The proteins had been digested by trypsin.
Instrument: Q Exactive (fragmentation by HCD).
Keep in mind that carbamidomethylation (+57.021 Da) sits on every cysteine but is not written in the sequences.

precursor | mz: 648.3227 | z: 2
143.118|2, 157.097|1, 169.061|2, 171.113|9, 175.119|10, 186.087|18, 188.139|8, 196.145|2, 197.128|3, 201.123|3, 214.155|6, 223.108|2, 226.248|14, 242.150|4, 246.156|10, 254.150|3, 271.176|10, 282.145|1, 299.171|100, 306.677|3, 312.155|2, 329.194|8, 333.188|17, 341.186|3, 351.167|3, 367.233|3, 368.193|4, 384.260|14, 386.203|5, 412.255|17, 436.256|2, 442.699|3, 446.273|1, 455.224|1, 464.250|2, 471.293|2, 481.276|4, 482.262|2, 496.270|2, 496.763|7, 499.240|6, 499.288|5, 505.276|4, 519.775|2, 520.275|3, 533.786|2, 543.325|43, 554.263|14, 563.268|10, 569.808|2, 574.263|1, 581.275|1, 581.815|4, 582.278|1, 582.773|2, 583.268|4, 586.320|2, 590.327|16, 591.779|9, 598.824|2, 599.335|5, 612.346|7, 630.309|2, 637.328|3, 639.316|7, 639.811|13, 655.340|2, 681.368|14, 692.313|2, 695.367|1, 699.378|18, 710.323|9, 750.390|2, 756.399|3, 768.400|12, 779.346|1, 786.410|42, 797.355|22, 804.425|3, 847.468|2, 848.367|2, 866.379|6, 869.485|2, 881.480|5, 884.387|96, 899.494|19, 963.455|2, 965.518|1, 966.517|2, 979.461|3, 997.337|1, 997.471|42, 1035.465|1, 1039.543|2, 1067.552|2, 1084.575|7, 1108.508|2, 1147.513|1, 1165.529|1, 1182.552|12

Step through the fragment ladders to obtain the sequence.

The neutral mass is 1294.631 Da for the 2+ precursor at m/z 648.3227.

From a start of water plus a proton (19.018), the y ions read from the C-terminal end:
y1 175.119: +156.101 = R
y2 246.156: +71.037 = A
y3 333.188: +87.032 = S
y4 446.273: +113.085 = L/I
y5 543.325: +97.052 = P
y6 710.323: +166.998 = S(+79.97)
y7 797.355: +87.032 = S
y8 884.387: +87.032 = S
y9 997.471: +113.084 = L/I
y11 1182.552: +185.081 = tentatively A + N, or G + Q, order unknown
The last y ion falls 113.09 short of MH+, which corresponds to L/I

b series | from N-terminus | start H+ (1.007):
b2 171.113: +170.106 = tentatively A + V, or G + L/I, order unknown
b3 299.171: +128.058 = Q
b4 412.255: +113.084 = L/I
b5 499.288: +87.033 = S
b6 586.320: +87.032 = S
b(n) 963.455: +377.135 = an unassigned stretch
Subtract the last b ion from the whole peptide (MH+, less water): 314.17 = tentatively K + W, order unknown

Between the cleavages of b 171.113 and y 1182.552, by the precursor mass: 57.02 = G

The matched peptide reads IGQISSS[+79.9663]PLSAR and has a calculated mass of 1294.628 Da. The ladders do not distinguish L from I.

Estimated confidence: 99%
Annotated peaks: y1 (175.119), y2 (246.156), y3 (333.188), y4 (446.273), y5 (543.325), y6 (710.323), y7 (797.355), y8 (884.387), y8++ (442.699), y9 (997.471), y9++ (499.240), y10++ (563.268), y11 (1182.552), y11++ (591.779), b2 (171.113), b3 (299.171), b4 (412.255), b5 (499.288), b6 (586.320), b9 (963.455), y6-H3PO4 (612.346), y6-H2O (692.313), y6-H3PO4++ (306.677), y7-H3PO4 (699.378), y7-H2O (779.346), y8-H3PO4 (786.410), y8-H2O (866.379), y9-H3PO4 (899.494), y9-H2O (979.461), y10-NH3 (1108.508), y10-H2O++ (554.263), y11-H3PO4 (1084.575), y11-NH3 (1165.529), y11-H2O++ (582.773), y11-NH3++ (583.268), b3-NH3 (282.145), b5-H2O (481.276), b5-NH3 (482.262), b7-H3PO4 (655.340), a2 (143.118), a3 (271.176), a4 (384.260), a5 (471.293), prec-H3PO4++ (599.335), prec-H2O++ (639.316), prec-NH3++ (639.811), GQ internal (186.087), IS internal (201.123), QI-CO internal (214.155), QI internal (242.150), GQIS internal (386.203)